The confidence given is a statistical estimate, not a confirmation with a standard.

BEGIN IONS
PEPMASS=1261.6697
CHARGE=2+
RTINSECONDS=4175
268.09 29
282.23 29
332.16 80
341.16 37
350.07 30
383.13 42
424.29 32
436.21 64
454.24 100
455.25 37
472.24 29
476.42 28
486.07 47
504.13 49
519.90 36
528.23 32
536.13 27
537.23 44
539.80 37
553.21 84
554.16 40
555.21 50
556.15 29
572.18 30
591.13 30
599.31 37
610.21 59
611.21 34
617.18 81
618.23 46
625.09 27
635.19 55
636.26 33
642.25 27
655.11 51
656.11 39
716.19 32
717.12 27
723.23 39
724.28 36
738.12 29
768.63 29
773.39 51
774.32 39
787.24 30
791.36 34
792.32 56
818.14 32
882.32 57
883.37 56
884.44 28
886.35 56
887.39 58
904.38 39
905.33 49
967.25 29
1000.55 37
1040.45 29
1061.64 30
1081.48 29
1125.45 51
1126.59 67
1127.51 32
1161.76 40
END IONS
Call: YSVLTAVGLLPIAVSGVNIDDMM[Oxidation]K (50%); YSVLTAVGLLPIAVSGVNIDDM[Oxidation]MK (40%)
Too few site-determining ions to place the modification firmly.
Taxon: Bacillus subtilis
Neutral mass: 2521.325 Da
Peak assignments for the first candidate:
* 655.11 = y5
* 882.32 = y7 +NI
* 1125.45 = y10 +SGV
* 350.07 = b3 +YSV
* 635.19 = b6 +LTA
* 791.36 = b8 +VG
* 904.38 = b9 +L
* 332.16 = b3-H2O
* 773.39 = b8-H2O
* 536.13 = a5

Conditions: The analysed material came from Bacillus subtilis subsp. subtilis NCIB 3610 = ATCC 6051 = DSM 10. Experimental condition: strain: NCIB 3610; material: pellicle biofilm cells; time: 28 h. Peptides were generated by digestion with trypsin. The method of fragmentation was HCD. Fragment masses are of low resolution, good to about 0.5 m/z.